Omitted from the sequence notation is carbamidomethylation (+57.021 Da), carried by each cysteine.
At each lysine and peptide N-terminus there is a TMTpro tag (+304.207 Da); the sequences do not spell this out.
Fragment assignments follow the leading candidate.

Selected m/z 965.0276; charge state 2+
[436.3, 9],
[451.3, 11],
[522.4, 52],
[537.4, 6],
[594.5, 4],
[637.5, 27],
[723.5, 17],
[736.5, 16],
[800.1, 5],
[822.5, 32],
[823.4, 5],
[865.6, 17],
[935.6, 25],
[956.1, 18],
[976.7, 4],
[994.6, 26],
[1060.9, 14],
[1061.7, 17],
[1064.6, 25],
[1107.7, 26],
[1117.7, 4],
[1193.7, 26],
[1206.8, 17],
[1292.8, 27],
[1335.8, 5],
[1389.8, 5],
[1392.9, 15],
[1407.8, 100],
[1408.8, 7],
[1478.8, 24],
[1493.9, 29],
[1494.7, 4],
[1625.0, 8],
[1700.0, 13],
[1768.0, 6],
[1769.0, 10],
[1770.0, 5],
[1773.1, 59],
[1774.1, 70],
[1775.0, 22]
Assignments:
b10 1407.8
y2 522.4
b5 822.5
y11 1493.9
y3 637.5
b9 1292.8
y6 994.6
b8 1193.7
y7 1107.7
b7 1064.6
b6 935.6
b11 1478.8
precursor-H2O^2+ 956.1
y8 1206.8
b4 723.5
y5 865.6
y4 736.5
y10 1392.9
y1 451.3
b1 436.3
b10 iso1 1408.8
b2 537.4
y9 1335.8
b10-H2O 1389.8
b5 iso1 823.4
y6-H2O 976.7
y11 iso1 1494.7
b3 594.5
Suggested sequence: MTGEVIEEVDAK (99%)
Molecular formula: C71[13C]14H143N15[15N]4O28S
Theoretical neutral mass: 1928.0422 Da
Precursor error: -0.8 ppm
Intensity explained: 71%
Bonds covered: 11 of 11
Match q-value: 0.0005
Observed mass: 1928.041 Da

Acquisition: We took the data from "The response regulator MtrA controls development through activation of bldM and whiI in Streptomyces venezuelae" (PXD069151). Sampled organism(s): Streptomyces venezuelae. The sample: strain: NRRL B-65442; material: mycelium from agar colonies; time: 5 days; mixed channels: wild type and mtrA deletion, each on MYM agar and R2YE agar; genome: NZ_CP018074.1. The digesting enzyme was trypsin. Acquired on Orbitrap Eclipse with CID. Fragment m/z values are accurate only to about 0.5.